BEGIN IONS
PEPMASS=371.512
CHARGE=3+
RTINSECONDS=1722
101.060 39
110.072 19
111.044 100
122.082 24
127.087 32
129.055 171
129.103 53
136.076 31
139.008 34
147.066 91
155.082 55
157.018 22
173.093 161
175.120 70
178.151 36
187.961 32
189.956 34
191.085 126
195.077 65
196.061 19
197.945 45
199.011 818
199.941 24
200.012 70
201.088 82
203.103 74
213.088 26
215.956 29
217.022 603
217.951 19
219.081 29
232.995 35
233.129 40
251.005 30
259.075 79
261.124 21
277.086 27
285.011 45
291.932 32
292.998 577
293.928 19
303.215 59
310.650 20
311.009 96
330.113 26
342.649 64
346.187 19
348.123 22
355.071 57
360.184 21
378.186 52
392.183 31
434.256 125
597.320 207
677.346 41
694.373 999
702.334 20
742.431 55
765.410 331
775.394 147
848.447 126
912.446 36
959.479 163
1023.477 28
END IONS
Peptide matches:
* AEM[Oxidation]APYMKR	0.99
PTMs: oxidation on M3
Molecular formula: C47H77N13O14S2
Calculated monoisotopic mass: 1111.5154 Da
Matched intensity: 35%
Source protein: Integrator complex subunit 1 (INTS1, Q8N201)
Position in protein: 2045-2053
Order not shown by the fragments: A1-E2
Peak identities: 175.120 (y_1) | 303.215 (y_2) | 434.256 (y_3) | 597.320 (y_4) | 694.373 (y_5) | 765.410 (y_6) | 912.446 (y_7) | 201.088 (b_2) | 348.123 (b_3) | 677.346 (y_5-NH3) | 848.447 (y_7-CH4SO) | 1023.477 (y_8-H2O) | 330.113 (b_3-H2O) | 173.093 (a_2) | 136.076 (imm Y)

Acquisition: Biological source: Homo sapiens. No protease step here; the peptides were measured undigested. The data come from Orbitrap Fusion Lumos.